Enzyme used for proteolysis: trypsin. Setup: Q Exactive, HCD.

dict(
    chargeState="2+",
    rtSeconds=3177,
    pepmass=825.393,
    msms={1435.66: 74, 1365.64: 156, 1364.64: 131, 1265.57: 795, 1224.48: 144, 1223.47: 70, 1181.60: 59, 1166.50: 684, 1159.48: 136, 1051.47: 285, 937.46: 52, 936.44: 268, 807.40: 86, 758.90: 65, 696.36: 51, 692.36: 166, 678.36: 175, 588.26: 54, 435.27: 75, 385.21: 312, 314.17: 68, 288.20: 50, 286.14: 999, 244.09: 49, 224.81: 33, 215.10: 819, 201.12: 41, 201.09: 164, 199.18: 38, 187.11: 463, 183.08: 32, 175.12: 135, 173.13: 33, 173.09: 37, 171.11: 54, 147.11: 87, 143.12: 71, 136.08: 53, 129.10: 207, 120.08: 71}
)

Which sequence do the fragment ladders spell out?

For the precursor at m/z 825.393 in charge state 2+, the neutral mass is 1648.771 Da.

Here is the y series, read from the C-terminus and starting from water plus a proton (19.018):
y1 175.12: +156.10 = R
y2 288.20: +113.08 = L/I
y3 435.27: +147.07 = F
y5 678.36: +243.09 = a gap that could be D + Q, or E + N, or G + W
y6 807.40: +129.04 = E
y7 936.44: +129.04 = E
y8 1051.47: +115.03 = D
y9 1166.50: +115.03 = D
y10 1265.57: +99.07 = V
y11 1364.64: +99.07 = V
Delta (MH+ - last y): 285.14 = a gap that could be E + R, or V + W

The b ladder begins at 1.007 (a proton) and is read from the N-terminus:
b2 215.10: +214.09 = a gap that could be D + V
b3 286.14: +71.04 = A
b4 385.21: +99.07 = V

So far the sequence reads (214.09 Da)AVVDDEE(243.09 Da)FLR, with masses in place of the unread parts. Any L could be I.

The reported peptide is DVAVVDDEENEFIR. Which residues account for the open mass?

214.09: DV, 214.095 by calculation
243.09: NE, 243.086 by calculation
Total: 1648.758 Da calculated, 1648.771 Da from the precursor.

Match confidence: 0.99
Fragment ions: 120.08: imm F, 143.12: internal VA-CO, 171.11: internal VA, 175.12: y1+, 187.11: a2+, 215.10: b2+, 244.09: internal EN, 286.14: b3+, 288.20: y2+, 314.17: internal VVD, 385.21: b4+, 435.27: y3+, 678.36: y5+, 807.40: y6+, 936.44: y7+, 1051.47: y8+, 1166.50: y9+, 1265.57: y10+, 1364.64: y11+, 1365.64: y11+ M+1, 1435.66: y12+